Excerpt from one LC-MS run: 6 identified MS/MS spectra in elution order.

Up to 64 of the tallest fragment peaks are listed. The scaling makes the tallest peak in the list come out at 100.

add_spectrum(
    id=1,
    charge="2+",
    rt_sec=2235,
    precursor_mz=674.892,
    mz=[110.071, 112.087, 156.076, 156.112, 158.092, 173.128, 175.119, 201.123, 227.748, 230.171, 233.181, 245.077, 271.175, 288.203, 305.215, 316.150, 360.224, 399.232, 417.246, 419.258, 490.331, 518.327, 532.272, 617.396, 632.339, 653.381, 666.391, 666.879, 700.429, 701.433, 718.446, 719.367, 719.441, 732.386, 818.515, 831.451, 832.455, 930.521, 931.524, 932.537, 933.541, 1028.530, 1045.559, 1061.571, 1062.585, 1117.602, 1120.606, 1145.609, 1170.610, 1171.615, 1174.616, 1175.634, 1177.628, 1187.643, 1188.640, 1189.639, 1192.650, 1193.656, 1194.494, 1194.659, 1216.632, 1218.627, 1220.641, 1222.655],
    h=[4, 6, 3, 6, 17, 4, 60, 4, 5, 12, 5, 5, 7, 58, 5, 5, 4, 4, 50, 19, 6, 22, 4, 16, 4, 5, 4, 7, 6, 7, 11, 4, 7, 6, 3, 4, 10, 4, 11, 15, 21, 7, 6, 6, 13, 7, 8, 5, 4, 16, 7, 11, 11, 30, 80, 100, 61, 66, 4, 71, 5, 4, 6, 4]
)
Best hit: (+304.21)-NVVTVDELR
Reliability: confident
Share of listed intensity explained: 33%; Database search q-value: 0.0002
Annotated peaks:
  112.087 R-NH3 immonium
  158.092 y(1)-NH3
  175.119 y(1)
  271.175 y(2)-NH3
  288.203 y(2)
  305.215 tag ion
  316.150 int. TVD
  399.232 y(3)-H2O
  417.246 y(3)
  419.258 b(1)
  490.331 a(2)
  518.327 b(2)
  532.272 y(4)
  617.396 b(3)
  700.429 b(4)-H2O
  718.446 b(4)
  732.386 y(6)
  831.451 y(7)
  930.521 y(8)
  932.537 b(6)
  1061.571 b(7)

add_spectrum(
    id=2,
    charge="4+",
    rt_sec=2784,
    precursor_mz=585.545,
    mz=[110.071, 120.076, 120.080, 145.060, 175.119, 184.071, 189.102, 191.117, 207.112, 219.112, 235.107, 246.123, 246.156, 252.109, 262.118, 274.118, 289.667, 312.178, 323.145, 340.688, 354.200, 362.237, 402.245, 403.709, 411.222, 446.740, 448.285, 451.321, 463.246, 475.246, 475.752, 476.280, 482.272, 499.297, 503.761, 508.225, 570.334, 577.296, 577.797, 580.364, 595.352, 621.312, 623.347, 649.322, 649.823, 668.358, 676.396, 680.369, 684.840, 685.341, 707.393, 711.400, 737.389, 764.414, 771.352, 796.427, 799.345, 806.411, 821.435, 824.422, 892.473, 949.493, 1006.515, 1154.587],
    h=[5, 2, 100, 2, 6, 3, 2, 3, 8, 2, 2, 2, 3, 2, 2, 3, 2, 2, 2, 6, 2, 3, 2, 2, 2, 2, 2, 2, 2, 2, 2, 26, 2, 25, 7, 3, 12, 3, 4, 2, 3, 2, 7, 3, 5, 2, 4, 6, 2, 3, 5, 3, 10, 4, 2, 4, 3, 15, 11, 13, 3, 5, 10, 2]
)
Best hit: (+304.21)-GNFGGSFAGSFGGAGGHAPGVAR
Reliability: confident
Share of listed intensity explained: 86%; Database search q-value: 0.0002
Annotated peaks:
  110.071 H immonium
  120.080 F immonium
  145.060 int. GS
  175.119 y(1)
  191.117 int. FA-CO
  207.112 int. SF-CO
  219.112 int. FA
  235.107 int. SF
  246.156 y(2)
  252.109 int. GGH
  262.118 int. NF
  323.145 int. AGGH
  354.200 y(7)^2
  362.237 b(1)
  402.245 y(4)
  411.222 y(9)^2
  446.740 y(10)^2
  448.285 a(2)
  475.246 y(11)^2
  476.280 b(2)
  482.272 y(5)-NH3
  499.297 y(5)
  503.761 y(12)^2
  570.334 y(6)
  577.296 y(13)^2
  577.797 y(13)^2 M+1
  595.352 a(3)
  623.347 b(3)
  649.322 y(15)^2
  649.823 y(15)^2 M+1
  680.369 b(4)
  684.840 y(16)^2
  707.393 y(7)
  737.389 b(5)
  764.414 y(8)
  796.427 a(6)
  806.411 b(6)-H2O
  821.435 y(9)
  824.422 b(6)
  892.473 y(10)
  949.493 y(11)
  1006.515 y(12)

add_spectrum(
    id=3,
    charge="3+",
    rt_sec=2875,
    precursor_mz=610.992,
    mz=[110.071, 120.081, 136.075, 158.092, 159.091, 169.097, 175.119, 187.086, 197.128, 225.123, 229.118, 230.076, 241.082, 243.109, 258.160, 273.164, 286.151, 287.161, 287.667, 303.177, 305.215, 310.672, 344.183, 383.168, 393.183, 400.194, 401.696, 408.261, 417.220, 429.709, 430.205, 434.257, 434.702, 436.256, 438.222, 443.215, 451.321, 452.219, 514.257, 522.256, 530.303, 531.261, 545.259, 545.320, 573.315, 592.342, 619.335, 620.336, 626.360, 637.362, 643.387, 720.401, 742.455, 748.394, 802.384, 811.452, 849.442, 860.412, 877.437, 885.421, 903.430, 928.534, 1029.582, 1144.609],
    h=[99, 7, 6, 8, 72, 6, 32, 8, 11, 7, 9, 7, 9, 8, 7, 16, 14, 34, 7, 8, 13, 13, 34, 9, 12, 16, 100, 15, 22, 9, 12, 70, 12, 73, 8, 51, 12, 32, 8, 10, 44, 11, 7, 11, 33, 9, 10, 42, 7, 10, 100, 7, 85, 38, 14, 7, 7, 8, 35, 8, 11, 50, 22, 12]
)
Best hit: (+304.21)-MHNDTWVLLNQR
Reliability: confident
Share of listed intensity explained: 70%; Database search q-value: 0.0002
Annotated peaks:
  110.071 H immonium
  158.092 y(1)-NH3
  159.091 W immonium
  175.119 y(1)
  230.076 int. ND
  243.109 int. NQ
  286.151 y(2)-NH3
  287.161 b(2)^2
  303.177 y(2)
  305.215 tag ion
  344.183 b(3)^2
  393.183 b(4)-NH3^2
  400.194 y(3)-NH3
  401.696 b(4)^2
  408.261 a(1)
  417.220 y(3)
  436.256 b(1)
  443.215 b(5)-H2O^2
  452.219 b(5)^2
  530.303 y(4)
  545.259 b(6)^2
  545.320 a(2)
  573.315 b(2)
  626.360 y(5)-NH3
  643.387 y(5)
  742.455 y(6)
  802.384 b(4)
  885.421 b(5)-H2O
  903.430 b(5)
  928.534 y(7)
  1029.582 y(8)
  1144.609 y(9)

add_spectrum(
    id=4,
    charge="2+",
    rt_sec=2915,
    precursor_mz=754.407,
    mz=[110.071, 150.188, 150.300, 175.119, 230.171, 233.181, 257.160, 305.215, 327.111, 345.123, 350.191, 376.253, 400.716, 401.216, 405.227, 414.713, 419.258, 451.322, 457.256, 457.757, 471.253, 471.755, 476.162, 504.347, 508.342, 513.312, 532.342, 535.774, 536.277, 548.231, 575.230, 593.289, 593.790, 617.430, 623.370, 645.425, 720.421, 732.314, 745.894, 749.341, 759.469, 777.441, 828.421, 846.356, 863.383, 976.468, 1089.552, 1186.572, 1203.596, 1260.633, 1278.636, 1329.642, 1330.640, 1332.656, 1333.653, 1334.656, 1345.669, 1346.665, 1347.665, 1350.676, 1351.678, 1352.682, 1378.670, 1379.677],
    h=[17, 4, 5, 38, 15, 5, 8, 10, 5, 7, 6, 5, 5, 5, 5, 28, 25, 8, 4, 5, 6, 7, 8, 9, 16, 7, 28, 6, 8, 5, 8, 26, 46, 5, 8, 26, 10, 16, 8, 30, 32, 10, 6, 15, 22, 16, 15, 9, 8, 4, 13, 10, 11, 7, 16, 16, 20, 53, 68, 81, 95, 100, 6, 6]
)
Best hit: (+304.21)-NLINPSC(+57.02)MVR
Reliability: confident
Share of listed intensity explained: 31%; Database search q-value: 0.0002
Annotated peaks:
  175.119 y(1)
  257.160 y(2)-NH3
  305.215 tag ion
  327.111 int. PSC(+57.02)-H2O
  345.123 int. PSC(+57.02)
  405.227 y(3)
  419.258 b(1)
  476.162 int. PSC(+57.02)M
  504.347 a(2)
  532.342 b(2)
  536.277 y(9)-H2O^2
  548.231 y(4)-NH3
  575.230 int. PSC(+57.02)MV
  617.430 a(3)
  645.425 b(3)
  732.314 y(6)-NH3
  745.894 prec-NH3^2
  749.341 y(6)
  759.469 b(4)
  846.356 y(7)-NH3
  863.383 y(7)
  976.468 y(8)
  1089.552 y(9)

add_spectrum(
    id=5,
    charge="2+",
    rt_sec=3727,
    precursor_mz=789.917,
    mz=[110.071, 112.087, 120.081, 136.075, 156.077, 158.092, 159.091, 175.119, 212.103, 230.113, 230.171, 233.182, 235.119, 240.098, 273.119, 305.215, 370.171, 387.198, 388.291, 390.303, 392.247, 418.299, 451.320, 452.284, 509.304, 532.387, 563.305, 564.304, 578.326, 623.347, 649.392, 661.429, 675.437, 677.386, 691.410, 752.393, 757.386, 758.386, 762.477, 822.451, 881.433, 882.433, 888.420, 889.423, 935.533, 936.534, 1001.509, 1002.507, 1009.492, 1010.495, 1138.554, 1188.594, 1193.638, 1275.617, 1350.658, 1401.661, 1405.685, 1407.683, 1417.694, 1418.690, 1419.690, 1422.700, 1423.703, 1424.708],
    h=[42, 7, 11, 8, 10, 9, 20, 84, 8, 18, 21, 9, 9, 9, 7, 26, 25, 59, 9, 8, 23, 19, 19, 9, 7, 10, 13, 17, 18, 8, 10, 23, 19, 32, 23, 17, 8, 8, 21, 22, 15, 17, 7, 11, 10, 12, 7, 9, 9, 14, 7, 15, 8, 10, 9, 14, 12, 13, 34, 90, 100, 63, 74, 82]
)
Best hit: (+304.21)-SWIMLQEPDR
Reliability: confident
Share of listed intensity explained: 27%; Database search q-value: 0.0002
Annotated peaks:
  112.087 R-NH3 immonium
  158.092 y(1)-NH3
  159.091 W immonium
  175.119 y(1)
  273.119 y(2)-NH3
  305.215 tag ion
  370.171 y(3)-NH3
  387.198 y(3)
  392.247 b(1)
  578.326 b(2)
  691.410 b(3)
  757.386 y(6)
  822.451 b(4)
  888.420 y(7)
  935.533 b(5)
  936.534 b(5) M+1
  1001.509 y(8)

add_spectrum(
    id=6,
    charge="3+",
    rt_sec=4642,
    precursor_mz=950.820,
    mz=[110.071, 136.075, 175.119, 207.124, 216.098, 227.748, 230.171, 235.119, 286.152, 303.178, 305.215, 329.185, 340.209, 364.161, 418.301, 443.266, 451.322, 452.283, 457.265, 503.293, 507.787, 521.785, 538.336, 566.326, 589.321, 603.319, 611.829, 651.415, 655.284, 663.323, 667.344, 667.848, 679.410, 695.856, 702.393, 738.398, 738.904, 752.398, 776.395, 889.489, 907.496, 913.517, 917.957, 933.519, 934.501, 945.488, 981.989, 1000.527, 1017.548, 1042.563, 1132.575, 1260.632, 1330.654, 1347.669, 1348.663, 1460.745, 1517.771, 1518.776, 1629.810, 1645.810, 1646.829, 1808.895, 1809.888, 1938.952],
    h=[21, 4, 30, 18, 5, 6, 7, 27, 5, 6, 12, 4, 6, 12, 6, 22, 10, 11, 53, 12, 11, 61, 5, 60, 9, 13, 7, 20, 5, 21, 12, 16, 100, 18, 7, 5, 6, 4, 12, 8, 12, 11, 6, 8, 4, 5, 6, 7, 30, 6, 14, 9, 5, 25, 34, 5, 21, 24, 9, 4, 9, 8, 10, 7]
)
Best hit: (+304.21)-FNLPHEYQGISQDQLIC(+57.02)SLQR
Reliability: confident
Share of listed intensity explained: 80%; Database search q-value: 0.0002
Annotated peaks:
  110.071 H immonium
  136.075 Y immonium
  175.119 y(1)
  207.124 int. PH-CO
  216.098 int. SQ
  235.119 int. PH
  286.152 y(2)-NH3
  303.178 y(2)
  305.215 tag ion
  364.161 int. PHE
  452.283 b(1)
  457.265 b(5)^2
  503.293 y(4)
  521.785 b(6)^2
  538.336 a(2)
  566.326 b(2)
  603.319 b(7)^2
  651.415 a(3)
  655.284 int. PHEYQ
  663.323 y(5)
  667.344 b(8)^2
  667.848 b(8)^2 M+1
  679.410 b(3)
  695.856 b(9)^2
  752.398 b(10)^2
  889.489 y(7)
  913.517 b(5)
  1000.527 y(8)-NH3
  1017.548 y(8)
  1042.563 b(6)
  1132.575 y(9)
  1260.632 y(10)
  1347.669 y(11)
  1348.663 y(11) M+1
  1460.745 y(12)
  1517.771 y(13)
  1518.776 y(13) M+1
  1808.895 y(15)
  1809.888 y(15) M+1

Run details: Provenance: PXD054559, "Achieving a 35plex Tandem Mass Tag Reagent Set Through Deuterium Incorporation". Sample source (organism): Homo sapiens. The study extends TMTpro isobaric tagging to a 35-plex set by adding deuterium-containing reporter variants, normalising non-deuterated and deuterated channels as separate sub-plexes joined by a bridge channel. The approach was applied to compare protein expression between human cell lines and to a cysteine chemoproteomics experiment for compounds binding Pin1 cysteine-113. Cell lysis in 8 M urea/EPPS, reduction (TCEP), alkylation (iodoacetamide), chloroform-methanol precipitation, Lys-C/trypsin digestion, TMTpro/TMTproD labelling with bridge channel, pooling, Sep-Pak desalting; Orbitrap Exploris 480 / Eclipse LC-MS/MS. Sample details: material: cells. Digested with trypsin. Fragmentation used: HCD.